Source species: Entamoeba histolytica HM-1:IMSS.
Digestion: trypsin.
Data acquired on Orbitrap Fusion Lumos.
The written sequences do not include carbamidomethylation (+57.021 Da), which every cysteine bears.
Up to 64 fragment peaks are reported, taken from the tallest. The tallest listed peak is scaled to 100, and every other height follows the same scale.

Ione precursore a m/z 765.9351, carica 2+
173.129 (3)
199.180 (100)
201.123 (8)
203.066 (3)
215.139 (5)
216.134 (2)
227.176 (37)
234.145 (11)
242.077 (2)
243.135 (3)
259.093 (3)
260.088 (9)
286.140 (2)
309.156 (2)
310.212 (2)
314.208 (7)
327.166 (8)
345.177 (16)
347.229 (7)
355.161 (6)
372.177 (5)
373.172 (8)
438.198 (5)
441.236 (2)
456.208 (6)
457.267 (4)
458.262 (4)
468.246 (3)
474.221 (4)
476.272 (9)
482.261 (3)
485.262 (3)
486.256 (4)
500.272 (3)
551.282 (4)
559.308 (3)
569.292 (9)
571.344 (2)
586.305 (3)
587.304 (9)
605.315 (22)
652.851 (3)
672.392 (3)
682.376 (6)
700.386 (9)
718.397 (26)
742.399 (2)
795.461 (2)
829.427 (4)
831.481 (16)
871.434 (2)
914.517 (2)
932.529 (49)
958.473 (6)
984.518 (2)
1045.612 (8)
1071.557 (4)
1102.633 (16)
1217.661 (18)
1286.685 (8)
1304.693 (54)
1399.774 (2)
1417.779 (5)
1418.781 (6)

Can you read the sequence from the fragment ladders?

Precursor: m/z 765.9351; charge: 2+; neutral mass: 1529.856 Da.

y ladder as read from the C-terminus, with water plus a proton (19.018) as the base:
y2 234.145: +215.127 = perhaps K + S (order unknown)
y3 347.229: +113.084 = L/I
y4 476.272: +129.043 = E
y5 605.315: +129.043 = E
y6 718.397: +113.082 = L/I
y7 831.481: +113.084 = L/I
y8 932.529: +101.048 = T
y9 1045.612: +113.083 = L/I
y10 1102.633: +57.021 = G
y11 1217.661: +115.028 = maybe D
y12 1304.693: +87.032 = S
y13 1417.779: +113.086 = L/I
From the final y ion to the full peptide (MH+): 113.08 = L/I

b ladder, starting at 1.007 for a proton, read from the N-terminus:
b2 227.176: +226.169 = maybe L/I + L/I
b3 314.208: +87.032 = S
b5 486.256: +172.048 = perhaps D + G (order unknown)
b7 700.386: +214.130 = perhaps L/I + T (order unknown)

Putting the steps together: LLS<115.028>GLTLLEEL<215.127>. This is not a full sequence. Leu and Ile weigh the same, so both are written L.

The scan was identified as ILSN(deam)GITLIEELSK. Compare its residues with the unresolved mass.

115.028: N(deam), 115.027 by calculation
215.127: SK, 215.127 by calculation
The peptide's calculated mass is 1529.855 Da.

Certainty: confident
Annotation: 234.145: y2+ | 347.229: y3+ | 476.272: y4+ | 605.315: y5+ | 718.397: y6+ | 831.481: y7+ | 932.529: y8+ | 1045.612: y9+ | 1102.633: y10+ | 1217.661: y11+ | 1304.693: y12+ | 652.851: y12++ | 1417.779: y13+ | 227.176: b2+ | 314.208: b3+ | 486.256: b5+ | 700.386: b7+ | 216.134: y2-H2O+ | 458.262: y4-H2O+ | 587.304: y5-H2O+ | 914.517: y8-H2O+ | 1286.685: y12-H2O+ | 1399.774: y13-H2O+ | 468.246: b5-H2O+ | 682.376: b7-H2O+ | 795.461: b8-H2O+ | 199.180: a2+ | 672.392: a7+ | 173.129: int LS-CO | 201.123: int LS | 203.066: int SN(deam) | 215.139: int IT | 242.077: int SN(deam)G-H2O | 243.135: int IE | 259.093: int EE | 260.088: int SN(deam)G | 286.140: int N(deam)GI | 372.177: int IEE | 373.172: int LSN(deam)G | 457.267: int TLIE | 485.262: int LIEE | 1418.781: y13+ M+1